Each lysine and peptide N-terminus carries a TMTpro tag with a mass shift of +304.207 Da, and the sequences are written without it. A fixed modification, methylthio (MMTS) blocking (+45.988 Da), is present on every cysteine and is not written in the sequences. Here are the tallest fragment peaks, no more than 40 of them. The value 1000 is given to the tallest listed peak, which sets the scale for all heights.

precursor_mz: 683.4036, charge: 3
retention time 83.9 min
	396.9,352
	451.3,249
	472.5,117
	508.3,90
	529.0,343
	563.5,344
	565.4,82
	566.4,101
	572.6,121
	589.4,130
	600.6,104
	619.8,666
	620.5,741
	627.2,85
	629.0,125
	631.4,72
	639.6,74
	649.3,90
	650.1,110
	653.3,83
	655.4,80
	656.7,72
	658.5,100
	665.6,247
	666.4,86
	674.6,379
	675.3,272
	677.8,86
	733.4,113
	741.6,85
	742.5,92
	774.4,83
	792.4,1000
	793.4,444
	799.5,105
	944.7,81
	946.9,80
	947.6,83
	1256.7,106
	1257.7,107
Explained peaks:
* 451.3 = y1 +K
* 566.4 = y2 +D
* 792.4 = y4 +PE
* 396.9 = y4 2+
* 658.5 = y9 2+
* 565.4 = b2 +LM[Oxidation]
* 733.4 = b4 +PA
* 472.5 = b6 2+ +PL
* 529.0 = b7 2+ +L
* 572.6 = b8 2+ +S
* 1256.7 = b9 +L
* 629.0 = b9 2+
* 799.5 = b12 2+ +PED
* 774.4 = y4-H2O
* 563.5 = b8-H2O 2+
* 619.8 = b9-H2O 2+
* 793.4 = y4 iso1
Leading candidate: LM[Oxidation]PAPLLSLPEDK (probable)
Mods: oxidation on M2
Chemical formula: C81[13C]14H160N16[15N]4O26S
Precursor error: +0.3 ppm
Cleavages seen: 8 of 12
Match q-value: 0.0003
Protein match: Ubiquitin carboxyl-terminal hydrolase 42 (USP42, Q9H9J4)
Species: Homo sapiens
Stretches of unproven order: L1-M2, P3-A4, P5-L6, P10-E11

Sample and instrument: The specimen is from Homo sapiens. Sample conditions: strain: neuroblastoma cell line expressing inducible ALK-BirA*; material: cells; extract: streptavidin pull-down of biotinylated proteins. The peptides result from digestion with trypsin. MS/MS on Orbitrap Fusion Lumos, fragmentation by CID. Fragment m/z values are accurate only to about 0.5.